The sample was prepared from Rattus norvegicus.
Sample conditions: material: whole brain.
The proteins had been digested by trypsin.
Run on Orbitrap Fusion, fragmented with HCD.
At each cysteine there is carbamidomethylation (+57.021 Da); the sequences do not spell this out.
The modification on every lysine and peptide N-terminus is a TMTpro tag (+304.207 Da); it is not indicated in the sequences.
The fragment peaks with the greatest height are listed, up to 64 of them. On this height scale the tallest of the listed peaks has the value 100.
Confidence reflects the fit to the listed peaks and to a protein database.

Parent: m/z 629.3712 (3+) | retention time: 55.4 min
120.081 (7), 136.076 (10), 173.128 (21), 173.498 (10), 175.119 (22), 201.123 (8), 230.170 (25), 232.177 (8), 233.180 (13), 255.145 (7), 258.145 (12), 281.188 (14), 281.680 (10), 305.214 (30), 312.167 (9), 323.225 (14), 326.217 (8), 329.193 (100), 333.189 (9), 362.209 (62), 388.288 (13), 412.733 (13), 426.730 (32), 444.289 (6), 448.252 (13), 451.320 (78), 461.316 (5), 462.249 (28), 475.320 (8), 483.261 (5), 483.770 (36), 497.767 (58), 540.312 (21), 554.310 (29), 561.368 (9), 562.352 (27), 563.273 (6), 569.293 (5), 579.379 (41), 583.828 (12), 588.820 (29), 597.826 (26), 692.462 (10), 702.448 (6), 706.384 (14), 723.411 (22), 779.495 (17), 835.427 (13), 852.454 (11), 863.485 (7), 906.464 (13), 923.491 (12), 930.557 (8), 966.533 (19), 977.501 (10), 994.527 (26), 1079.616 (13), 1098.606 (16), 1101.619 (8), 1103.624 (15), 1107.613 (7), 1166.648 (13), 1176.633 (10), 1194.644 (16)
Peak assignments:
120.08,F immonium
173.13,int(LS-CO)
201.12,int(LS)
281.68,y(2)-NH3++
305.21,whole tag
362.21,b(3)++
426.73,b(4)++
451.32,y(1)
461.32,b(1)
462.25,b(5)++
497.77,b(6)++
554.31,b(7)++
561.37,y(2)-H2O
562.35,y(2)-NH3
579.38,y(2)
588.82,b(8)-H2O++
597.83,b(8)++
692.46,y(3)
706.38,b(3)-NH3
723.41,b(3)
779.50,y(4)
835.43,b(4)-NH3
852.45,b(4)
906.46,b(5)-NH3
923.49,b(5)
966.53,a(6)
977.50,b(6)-NH3
994.53,b(6)
1079.62,a(7)
1107.61,b(7)
1166.65,a(8)
1176.63,b(8)-H2O
1194.64,b(8)
Sequences that fit:
  RFDEAALSIQK - 99%
Modifications: only the fixed ones
Calculated monoisotopic mass: 1885.0918 Da
Error: -0.0 ppm
Explained intensity: 61%
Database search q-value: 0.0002